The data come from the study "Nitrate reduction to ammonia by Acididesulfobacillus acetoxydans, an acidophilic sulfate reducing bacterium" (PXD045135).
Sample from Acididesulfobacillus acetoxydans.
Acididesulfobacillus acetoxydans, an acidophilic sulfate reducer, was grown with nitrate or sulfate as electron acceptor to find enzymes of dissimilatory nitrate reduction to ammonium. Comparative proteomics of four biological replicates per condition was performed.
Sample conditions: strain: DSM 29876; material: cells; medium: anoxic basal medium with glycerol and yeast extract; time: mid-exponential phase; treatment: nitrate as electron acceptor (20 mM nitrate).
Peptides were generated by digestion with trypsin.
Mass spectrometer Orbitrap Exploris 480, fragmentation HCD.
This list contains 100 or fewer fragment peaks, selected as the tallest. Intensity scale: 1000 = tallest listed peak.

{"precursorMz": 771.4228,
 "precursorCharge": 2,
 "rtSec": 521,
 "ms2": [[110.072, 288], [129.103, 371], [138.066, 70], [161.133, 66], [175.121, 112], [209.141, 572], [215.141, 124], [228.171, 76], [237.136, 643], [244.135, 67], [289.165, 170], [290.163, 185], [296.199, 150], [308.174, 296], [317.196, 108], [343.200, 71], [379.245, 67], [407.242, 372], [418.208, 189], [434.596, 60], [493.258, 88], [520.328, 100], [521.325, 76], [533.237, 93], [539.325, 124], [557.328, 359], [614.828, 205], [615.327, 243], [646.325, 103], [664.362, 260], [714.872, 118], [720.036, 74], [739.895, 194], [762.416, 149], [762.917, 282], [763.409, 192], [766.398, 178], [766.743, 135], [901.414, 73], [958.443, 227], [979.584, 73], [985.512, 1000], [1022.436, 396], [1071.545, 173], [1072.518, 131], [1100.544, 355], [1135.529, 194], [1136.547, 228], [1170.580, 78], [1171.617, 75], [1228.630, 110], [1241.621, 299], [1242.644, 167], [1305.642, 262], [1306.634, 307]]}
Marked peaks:
y1 175.121
y2 289.165
y3 418.208
y4 533.237
y5 646.325
y8 985.512
y8++ 493.258
y9 1100.544
y10 1228.630
y10++ 614.828
y11++ 664.362
y12++ 714.872
b2 215.141
b5 557.328
b3-H2O 296.199
b5-H2O 539.325
precursor-H2O++ 762.416
precursor-NH3++ 762.917
int VKD 343.200
y10++ isotope 615.327
Candidates, best first:
1. LTVKDPNKIDENR - 99%
Mods: none; Molecular formula: C65H112N20O23; Monoisotopic mass: 1540.8209 Da; Explained intensity: 39%; Backbone bonds with an ion: 10 of 12; Taxon: Acididesulfobacillus acetoxydans; Order not shown by the fragments: P6-K8
Likely co-fragmented peptide: HVAVIGGGNSAM(ox)DAAR (2+), giving b2 237.136, b3 308.174, y3 317.196, b4 407.242, b5 520.328, y11 1022.436, y12 1135.529, y14 1305.642